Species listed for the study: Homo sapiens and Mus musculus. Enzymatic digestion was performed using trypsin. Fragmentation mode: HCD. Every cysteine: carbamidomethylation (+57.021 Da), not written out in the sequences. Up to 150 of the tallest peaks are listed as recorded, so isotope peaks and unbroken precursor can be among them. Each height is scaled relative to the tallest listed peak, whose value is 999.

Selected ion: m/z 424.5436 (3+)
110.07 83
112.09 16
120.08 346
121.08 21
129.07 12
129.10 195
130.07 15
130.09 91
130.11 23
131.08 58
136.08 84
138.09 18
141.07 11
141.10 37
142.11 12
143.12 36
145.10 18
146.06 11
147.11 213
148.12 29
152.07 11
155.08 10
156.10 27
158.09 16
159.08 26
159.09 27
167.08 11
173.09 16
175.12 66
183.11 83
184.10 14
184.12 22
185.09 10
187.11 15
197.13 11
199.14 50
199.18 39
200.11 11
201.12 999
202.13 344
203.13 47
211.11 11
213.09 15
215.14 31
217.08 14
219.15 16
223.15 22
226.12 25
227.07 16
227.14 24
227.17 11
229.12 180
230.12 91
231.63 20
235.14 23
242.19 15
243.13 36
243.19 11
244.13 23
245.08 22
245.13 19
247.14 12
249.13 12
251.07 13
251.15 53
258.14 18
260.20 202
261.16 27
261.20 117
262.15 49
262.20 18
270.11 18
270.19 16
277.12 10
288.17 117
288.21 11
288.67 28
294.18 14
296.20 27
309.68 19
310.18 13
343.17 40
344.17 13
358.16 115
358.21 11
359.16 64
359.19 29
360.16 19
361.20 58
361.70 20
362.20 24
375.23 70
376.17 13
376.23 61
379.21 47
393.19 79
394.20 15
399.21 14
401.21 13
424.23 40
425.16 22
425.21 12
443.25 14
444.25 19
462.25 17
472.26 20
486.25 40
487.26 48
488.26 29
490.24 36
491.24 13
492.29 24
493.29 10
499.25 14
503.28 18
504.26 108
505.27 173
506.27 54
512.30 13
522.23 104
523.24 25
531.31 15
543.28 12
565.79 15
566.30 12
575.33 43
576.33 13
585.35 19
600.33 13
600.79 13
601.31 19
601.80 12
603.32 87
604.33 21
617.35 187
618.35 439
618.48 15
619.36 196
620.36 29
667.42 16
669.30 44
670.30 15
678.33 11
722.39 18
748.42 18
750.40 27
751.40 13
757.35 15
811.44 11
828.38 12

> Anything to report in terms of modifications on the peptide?
The answer is no.

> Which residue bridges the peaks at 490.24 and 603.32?
The step is 113.08; leucine or isoleucine (L/I) has residue mass 113.08 and matches it.

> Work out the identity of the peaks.
- y1 +R, 175.12
- y2 +S, 262.15
- y3 +M, 393.19
- y4 +E, 522.23
- y5 +F, 669.30
- y8(2+) +RFL, 543.28
- y9(2+) +D, 600.79
- b3 +ADR, 343.17
- b4 +F, 490.24
- b5 +L, 603.32
- b6 +F, 750.40
- y1-17, 158.09
- y2-17, 245.13
- a2, 159.08
- a4, 462.25
- a5, 575.33
- a6, 722.39
- Imm-R-17, 112.09
- Imm-F, 120.08
- Imm-F 13C, 121.08
- b3 13C, 344.17
- y3 13C, 394.20
- b4 13C, 491.24
- y4 13C, 523.24
- a5 13C, 576.33
- b5 13C, 604.33
- y5 13C, 670.30
- b6 13C, 751.40

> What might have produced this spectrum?
ADRFLFEMSR
Certainty: 0.99

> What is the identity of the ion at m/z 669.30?
What appears at m/z 669.30 is y5, namely the last 5 residues (FEMSR), charge 1+.

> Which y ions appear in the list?
y1, y2, y3, y4, y5, y8 and y9.

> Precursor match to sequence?
Theory gives m/z 424.5449; the error is then -3.0 ppm.

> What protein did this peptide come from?
Disheveled-associated activator of morphogenesis 1 (DAAM1, Q9Y4D1, Homo sapiens), residues 757 to 766 (other genes whose proteins hold it: 1).